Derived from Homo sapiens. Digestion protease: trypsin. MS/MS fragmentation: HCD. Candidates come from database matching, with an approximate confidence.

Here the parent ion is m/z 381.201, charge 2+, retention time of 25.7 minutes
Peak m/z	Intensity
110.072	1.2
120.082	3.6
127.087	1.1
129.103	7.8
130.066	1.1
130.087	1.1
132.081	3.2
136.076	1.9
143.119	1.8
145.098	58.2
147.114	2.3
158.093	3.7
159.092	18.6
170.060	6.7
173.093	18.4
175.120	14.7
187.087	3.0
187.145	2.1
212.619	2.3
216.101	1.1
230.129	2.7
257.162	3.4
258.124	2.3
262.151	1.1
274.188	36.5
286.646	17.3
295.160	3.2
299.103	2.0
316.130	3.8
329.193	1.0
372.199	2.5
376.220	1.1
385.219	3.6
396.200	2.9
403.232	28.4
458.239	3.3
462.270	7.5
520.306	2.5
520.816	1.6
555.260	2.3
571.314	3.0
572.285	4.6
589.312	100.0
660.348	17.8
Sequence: TAWEVR
Confidence: 99%
Mods: none | Calculated monoisotopic mass: 760.3868 Da | Share of listed intensity explained: 83% | Backbone bonds with an ion: 5 of 5 | Precursor neutral mass: 760.387 Da | Stretches of unproven order: none
Peak identities:
mz,ion
145.098,a2+
158.093,y1-NH3+
159.092,imm. W
173.093,b2+
175.120,y1+
230.129,internal AW-CO
257.162,y2-NH3+
258.124,internal AW
274.188,y2+
286.646,y4-NH3++
295.160,y4++
316.130,internal WE
372.199,parent-H2O++
385.219,y3-H2O+
403.232,y3+
572.285,y4-NH3+
589.312,y4+
660.348,y5+